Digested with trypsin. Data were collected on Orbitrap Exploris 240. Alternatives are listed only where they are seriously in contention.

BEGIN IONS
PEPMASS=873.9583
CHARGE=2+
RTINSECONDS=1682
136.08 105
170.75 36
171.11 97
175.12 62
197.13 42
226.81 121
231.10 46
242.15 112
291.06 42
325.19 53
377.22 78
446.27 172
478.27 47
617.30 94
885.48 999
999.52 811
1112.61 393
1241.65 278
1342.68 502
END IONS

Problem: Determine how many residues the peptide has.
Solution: 16 residues long.

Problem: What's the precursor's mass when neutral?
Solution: 1745.902 Da. Working: subtract the proton mass 1.00728 from the m/z, then multiply by 2.

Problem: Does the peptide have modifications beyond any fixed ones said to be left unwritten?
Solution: No, none to report.

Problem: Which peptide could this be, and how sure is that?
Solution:
  LGAYTEINPQVDTGIR | 99%

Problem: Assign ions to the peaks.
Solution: 136.08 -> imm(Y), 171.11 -> b(2), 175.12 -> y(1), 231.10 -> int. TE, 242.15 -> b(3), 325.19 -> int. INP, 446.27 -> y(4), 617.30 -> b(6)-H2O, 885.48 -> y(8), 999.52 -> y(9), 1112.61 -> y(10), 1241.65 -> y(11), 1342.68 -> y(12)

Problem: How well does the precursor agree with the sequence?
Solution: Calculated m/z: 873.9547; error: +4.1 ppm.

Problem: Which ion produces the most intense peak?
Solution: The identity of the m/z 885.48 peak is y(8): the last 8 residues (PQVDTGIR), charge 1+.

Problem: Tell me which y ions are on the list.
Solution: y1, y4, y8, y9, y10, y11 and y12.